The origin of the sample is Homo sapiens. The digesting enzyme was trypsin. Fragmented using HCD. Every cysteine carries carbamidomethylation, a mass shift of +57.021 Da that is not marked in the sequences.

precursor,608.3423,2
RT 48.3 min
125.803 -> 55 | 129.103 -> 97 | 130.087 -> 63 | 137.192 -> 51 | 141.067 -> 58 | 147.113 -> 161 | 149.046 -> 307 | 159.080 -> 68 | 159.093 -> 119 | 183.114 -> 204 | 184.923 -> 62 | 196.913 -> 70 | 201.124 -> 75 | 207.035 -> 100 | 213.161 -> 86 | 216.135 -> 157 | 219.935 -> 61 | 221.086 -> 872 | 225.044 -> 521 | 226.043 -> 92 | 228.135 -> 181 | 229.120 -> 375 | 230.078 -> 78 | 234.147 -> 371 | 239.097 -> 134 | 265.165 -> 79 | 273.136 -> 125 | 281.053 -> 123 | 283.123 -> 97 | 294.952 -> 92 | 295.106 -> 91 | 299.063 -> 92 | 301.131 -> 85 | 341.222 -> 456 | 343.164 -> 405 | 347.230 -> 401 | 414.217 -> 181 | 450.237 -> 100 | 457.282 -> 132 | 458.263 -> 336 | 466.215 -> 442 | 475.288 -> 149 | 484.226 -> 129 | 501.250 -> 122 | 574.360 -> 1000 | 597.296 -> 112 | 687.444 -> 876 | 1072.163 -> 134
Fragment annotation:
147.113: y1+
234.147: y2+
347.230: y3+
475.288: y4+
574.360: y5+
687.444: y6+
229.120: b2+
343.164: b3+
129.103: y1-H2O+
130.087: y1-NH3+
216.135: y2-H2O+
457.282: y4-H2O+
458.263: y4-NH3+
201.124: a2+
213.161: int IV
228.135: int VQ
230.078: int N(+0.98)N
273.136: int NW-CO
301.131: int NW
341.222: int IVQ
414.217: int NWI
159.093: imm W
Candidate peptides: {"IN(+0.98)NWIVQLSK": "probable", "INN(+0.98)WIVQLSK": "unlikely"}
Localization is not certain.
Molecular formula: C56H90N14O16; Precursor mass error: +3.4 ppm; Bonds covered: 8 of 9; Neutral mass: 1214.670 Da